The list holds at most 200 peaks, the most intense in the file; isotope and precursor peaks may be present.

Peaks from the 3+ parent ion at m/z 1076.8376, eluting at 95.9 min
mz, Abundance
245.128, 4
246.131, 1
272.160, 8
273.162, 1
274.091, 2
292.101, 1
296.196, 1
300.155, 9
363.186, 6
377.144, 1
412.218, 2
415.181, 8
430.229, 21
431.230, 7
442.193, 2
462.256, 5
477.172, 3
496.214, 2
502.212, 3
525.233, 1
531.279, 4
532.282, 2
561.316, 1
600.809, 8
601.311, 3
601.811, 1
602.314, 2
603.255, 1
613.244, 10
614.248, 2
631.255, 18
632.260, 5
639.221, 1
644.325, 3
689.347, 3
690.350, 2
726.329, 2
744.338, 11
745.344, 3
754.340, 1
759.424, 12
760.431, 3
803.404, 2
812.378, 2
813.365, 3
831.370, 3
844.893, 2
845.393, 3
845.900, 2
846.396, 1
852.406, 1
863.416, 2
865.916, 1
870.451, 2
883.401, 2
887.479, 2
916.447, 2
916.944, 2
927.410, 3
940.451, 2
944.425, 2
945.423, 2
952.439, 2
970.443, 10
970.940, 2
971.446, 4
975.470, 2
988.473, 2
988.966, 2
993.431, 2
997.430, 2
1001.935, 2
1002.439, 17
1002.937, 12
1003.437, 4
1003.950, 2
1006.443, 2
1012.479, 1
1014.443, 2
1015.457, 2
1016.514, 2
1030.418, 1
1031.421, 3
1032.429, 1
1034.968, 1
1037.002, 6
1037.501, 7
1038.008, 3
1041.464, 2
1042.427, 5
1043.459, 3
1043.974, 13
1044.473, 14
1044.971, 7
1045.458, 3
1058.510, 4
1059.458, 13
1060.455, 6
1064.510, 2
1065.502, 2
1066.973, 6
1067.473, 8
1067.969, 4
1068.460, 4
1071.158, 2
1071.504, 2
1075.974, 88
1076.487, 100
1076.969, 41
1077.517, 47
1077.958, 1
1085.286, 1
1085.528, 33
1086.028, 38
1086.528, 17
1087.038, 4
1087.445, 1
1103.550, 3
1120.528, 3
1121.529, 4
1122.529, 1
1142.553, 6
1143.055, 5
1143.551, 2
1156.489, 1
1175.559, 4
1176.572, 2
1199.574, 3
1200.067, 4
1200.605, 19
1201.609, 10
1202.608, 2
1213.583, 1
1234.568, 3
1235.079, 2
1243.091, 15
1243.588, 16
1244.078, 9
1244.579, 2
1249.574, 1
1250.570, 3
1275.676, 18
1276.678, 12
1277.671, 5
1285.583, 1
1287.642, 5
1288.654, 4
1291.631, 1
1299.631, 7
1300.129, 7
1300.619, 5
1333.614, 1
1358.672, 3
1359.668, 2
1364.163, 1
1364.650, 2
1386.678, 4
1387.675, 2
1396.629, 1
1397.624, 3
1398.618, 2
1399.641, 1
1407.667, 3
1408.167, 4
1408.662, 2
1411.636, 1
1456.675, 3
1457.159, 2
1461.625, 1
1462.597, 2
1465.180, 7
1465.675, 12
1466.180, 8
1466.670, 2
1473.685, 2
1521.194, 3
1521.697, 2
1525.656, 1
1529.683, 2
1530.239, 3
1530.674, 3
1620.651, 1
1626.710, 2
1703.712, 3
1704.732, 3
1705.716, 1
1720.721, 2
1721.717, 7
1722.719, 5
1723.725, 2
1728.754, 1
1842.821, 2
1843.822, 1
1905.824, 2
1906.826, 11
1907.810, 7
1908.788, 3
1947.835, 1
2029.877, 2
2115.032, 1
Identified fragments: 1086.028 y21++ isotope; 1085.528 y21++; 1200.605 y11+; 631.255 b5+; 1086.528 y21++ 2nd isotope; 1243.588 y24++ isotope; 1243.091 y24++; 1059.458 b9+; 1465.675 y28++ isotope; 759.424 y7+; 744.338 b6+; 1201.609 y11+ isotope; 613.244 b5-H2O+; 300.155 b2+; 272.160 a2+; 600.809 y11++; 1466.180 y28++ 2nd isotope; 415.181 b3+; 1465.180 y28++; 1300.129 y25++ isotope; 1299.631 y25++; 1037.501 y20++ isotope; 1037.002 y20++; 1142.553 y22++; 1060.455 b9+ isotope; 363.186 y3+; 1143.055 y22++ isotope; 1042.427 b9-NH3+; 1300.619 y25++ 2nd isotope; 462.256 y4+; 632.260 b5+ isotope; 1287.642 y12+; 1200.067 y23++ isotope; 1087.038 y21++ 3rd isotope; 1408.167 y27++ isotope; 1288.654 y12+ isotope; 1358.672 y13+; 813.365 b7-H2O+; 1199.574 y23++; 1397.624 b13+; 1456.675 y14-NH3+; 1407.667 y27++; 601.311 y11++ isotope; 502.212 b4+; 831.370 b7+; 760.431 y7+ isotope; 927.410 b8-H2O+; 1234.568 y24-NH3++; 644.325 y12++; 745.344 b6+ isotope; 1103.550 y10+; 1038.008 y20++ 2nd isotope; 614.248 b5-H2O+ isotope; 887.479 y8+; 1398.618 b13+ isotope; 1408.662 y27++ 2nd isotope; 726.329 b6-H2O+; 1202.608 y11+ 2nd isotope; 1466.670 y28++ 3rd isotope; 945.423 b8+; 988.473 y19++; 1143.551 y22++ 2nd isotope; 916.447 y17++; 1006.443 b19-NH3++; 1071.158 precursor-NH3+++; 870.451 y8-NH3+; 1473.685 y14+; 442.193 int. PSEQ; 1016.514 y9+; 1235.079 y24-NH3++ isotope; 988.966 y19++ isotope; 916.944 y17++ isotope; 1359.668 y13+ isotope; 1364.163 y26++; 601.811 y11++ 2nd isotope; 561.316 y5+; 865.916 y16++; 273.162 a2+ isotope
Top candidate: IE[Carbamidomethyl]DSEISNNPPGSTKEDASPSEQPTVVSEK
ID confidence: 40%
Lower-ranked matches: [Carbamidomethyl]-IEDSEISNNPPGSTKEDASPSEQPTVVSEK, 40%

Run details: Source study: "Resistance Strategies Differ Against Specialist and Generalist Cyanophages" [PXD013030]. The sample: organism: Synechococcus; treatment: cyanophage infection. Proteolytic enzyme: trypsin. Spectra were recorded on Q Exactive using HCD fragmentation.